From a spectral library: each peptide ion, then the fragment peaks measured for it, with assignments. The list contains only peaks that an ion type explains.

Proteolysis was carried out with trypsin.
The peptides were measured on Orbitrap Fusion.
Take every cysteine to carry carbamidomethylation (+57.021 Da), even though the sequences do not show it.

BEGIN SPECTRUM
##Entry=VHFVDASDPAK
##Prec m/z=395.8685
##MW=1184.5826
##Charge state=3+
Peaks
(218.149, 11) [y2]
(237.135, 45) [b2]
(315.202, 100) [y3]
(384.203, 50) [b3]
(598.294, 18) [b5]
END SPECTRUM
Conf.: confident

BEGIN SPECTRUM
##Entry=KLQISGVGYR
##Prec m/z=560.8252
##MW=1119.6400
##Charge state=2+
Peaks
(173.128, 70) [internal IS-CO]
(175.118, 58) [y1]
(201.123, 36) [internal IS]
(242.150, 14) [internal LQ]
(258.145, 10) [internal ISG]
(551.293, 14) [y5]
(638.321, 59) [y6]
(751.414, 68) [y7]
(862.439, 18) [y8-NH3]
(879.462, 100) [y8]
(992.551, 52) [y9]
END SPECTRUM
Conf.: confident